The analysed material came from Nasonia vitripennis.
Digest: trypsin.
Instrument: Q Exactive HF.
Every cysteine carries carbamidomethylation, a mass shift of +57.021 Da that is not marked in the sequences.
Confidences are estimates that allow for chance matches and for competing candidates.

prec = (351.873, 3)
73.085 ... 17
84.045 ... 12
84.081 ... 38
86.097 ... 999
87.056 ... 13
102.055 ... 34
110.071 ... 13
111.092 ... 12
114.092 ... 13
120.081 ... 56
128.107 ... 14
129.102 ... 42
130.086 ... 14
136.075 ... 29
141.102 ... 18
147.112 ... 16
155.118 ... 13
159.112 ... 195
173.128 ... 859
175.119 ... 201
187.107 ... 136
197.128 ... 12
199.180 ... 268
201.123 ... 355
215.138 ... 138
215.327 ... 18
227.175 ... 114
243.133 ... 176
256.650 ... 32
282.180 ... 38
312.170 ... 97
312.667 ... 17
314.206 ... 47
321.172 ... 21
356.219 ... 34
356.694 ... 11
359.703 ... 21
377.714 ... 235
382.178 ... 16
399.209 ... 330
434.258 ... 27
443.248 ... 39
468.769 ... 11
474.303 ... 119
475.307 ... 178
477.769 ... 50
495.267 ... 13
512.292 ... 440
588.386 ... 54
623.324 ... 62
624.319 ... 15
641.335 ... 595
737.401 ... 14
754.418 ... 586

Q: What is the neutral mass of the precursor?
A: Evaluating 3 × (m/z − 1.00728) gives 1052.597 Da.

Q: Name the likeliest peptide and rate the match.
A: VSILEISHR
P(correct): 99%
Next best: -

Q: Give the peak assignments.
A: 84.045 immonium E-H2O, 86.097 immonium L/I, 102.055 immonium E, 110.071 immonium H, 159.112 a2, 173.128 int. SI-CO, 175.119 y1, 187.107 b2, 199.180 int. IL-CO, 201.123 int. SI, 215.138 int. LE-CO, 227.175 int. IL, 243.133 int. LE, 256.650 y4^2+, 282.180 b3-H2O, 314.206 int. SIL, 321.172 y5^2+, 356.219 int. ILE, 377.714 y6^2+, 382.178 y3-NH3, 399.209 y3, 434.258 y7^2+, 443.248 int. SILE, 468.769 y8-H2O^2+, 477.769 y8^2+, 495.267 y4-NH3, 512.292 y4, 623.324 y5-H2O, 641.335 y5, 754.418 y6

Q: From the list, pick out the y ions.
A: y1, y3, y4, y5, y6, y7 and y8.

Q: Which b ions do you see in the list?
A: b2.